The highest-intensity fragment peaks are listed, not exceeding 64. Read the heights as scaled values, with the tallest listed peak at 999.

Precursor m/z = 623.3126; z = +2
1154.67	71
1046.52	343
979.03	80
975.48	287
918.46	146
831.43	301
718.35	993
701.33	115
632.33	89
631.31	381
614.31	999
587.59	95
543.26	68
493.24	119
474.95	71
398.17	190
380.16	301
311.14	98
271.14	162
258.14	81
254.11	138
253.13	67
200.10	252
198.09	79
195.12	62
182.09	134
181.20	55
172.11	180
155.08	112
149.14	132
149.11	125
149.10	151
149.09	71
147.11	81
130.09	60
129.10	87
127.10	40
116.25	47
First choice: QAAGSLSGGNQQK
Estimated probability: 99%
PTMs: none
Monoisotopic mass: 1244.6109 Da
Precursor error: -0.2 ppm
Share of listed intensity explained: 73%
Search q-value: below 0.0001
Order taken from the database: Q1-A2, G8-Q12
Interpreted peaks: 614.31 = parent-H2O 2+, 718.35 = y7, 631.31 = y6, 1046.52 = y11, 831.43 = y8, 975.48 = y10, 200.10 = b2, 398.17 = b5-NH3, 172.11 = a2, 271.14 = b3, 918.46 = y9, 254.11 = b3-NH3, 182.09 = b2-H2O, 311.14 = b4-NH3, 129.10 = y1-H2O, 258.14 = y2-NH3, 147.11 = y1, 253.13 = b3-H2O, 130.09 = y1-NH3

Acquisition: Conditions of this sample: material: cell lysate; treatment: vehicle (DMSO); time: 4 h. Protein digestion was performed with trypsin. The measurements were made on Orbitrap Fusion.